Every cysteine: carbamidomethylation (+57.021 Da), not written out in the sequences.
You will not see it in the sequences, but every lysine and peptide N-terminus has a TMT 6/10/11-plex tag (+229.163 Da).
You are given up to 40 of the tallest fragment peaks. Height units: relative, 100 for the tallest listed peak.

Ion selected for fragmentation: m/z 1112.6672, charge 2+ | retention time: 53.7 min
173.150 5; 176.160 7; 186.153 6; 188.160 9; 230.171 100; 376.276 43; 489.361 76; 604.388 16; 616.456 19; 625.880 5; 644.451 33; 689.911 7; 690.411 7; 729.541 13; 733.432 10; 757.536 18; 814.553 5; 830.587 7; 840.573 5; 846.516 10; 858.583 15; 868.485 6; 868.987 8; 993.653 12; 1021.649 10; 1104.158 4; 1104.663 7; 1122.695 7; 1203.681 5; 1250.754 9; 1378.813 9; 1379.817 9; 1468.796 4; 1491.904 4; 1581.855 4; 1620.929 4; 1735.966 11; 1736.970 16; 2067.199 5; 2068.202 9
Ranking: {"GKLTYTQQLEDLK": "99%"}
Molecular formula: C92[13C]12H173N20[15N]3O29
Precursor error: +5.2 ppm
Matched intensity: 90%
Protein: Myosin-7 (Myh7, Q91Z83)
Neutral mass: 2223.320 Da
Peak assignments:
- 230.171: cleaved tag
- 376.276: y1
- 489.361: y2
- 604.388: y3
- 616.456: a2
- 625.880: b7++
- 644.451: b2
- 689.911: b8++
- 690.411: b8++ 13C
- 729.541: a3
- 733.432: y4
- 757.536: b3
- 830.587: a4
- 840.573: b4-H2O
- 846.516: y5
- 858.583: b4
- 868.485: b11++
- 868.987: b11++ 13C
- 993.653: a5
- 1021.649: b5
- 1104.158: precursor-NH3++
- 1104.663: precursor-NH3++ 13C
- 1122.695: b6
- 1203.681: y8
- 1250.754: b7
- 1378.813: b8
- 1379.817: b8 13C
- 1491.904: b9
- 1620.929: b10
- 1735.966: b11
- 1736.970: b11 13C

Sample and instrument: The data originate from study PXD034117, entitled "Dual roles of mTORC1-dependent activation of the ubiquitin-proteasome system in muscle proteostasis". organism=Mus musculus. Recorded for this sample: material: skeletal muscle. Protease: trypsin. Instrument: Q Exactive HF.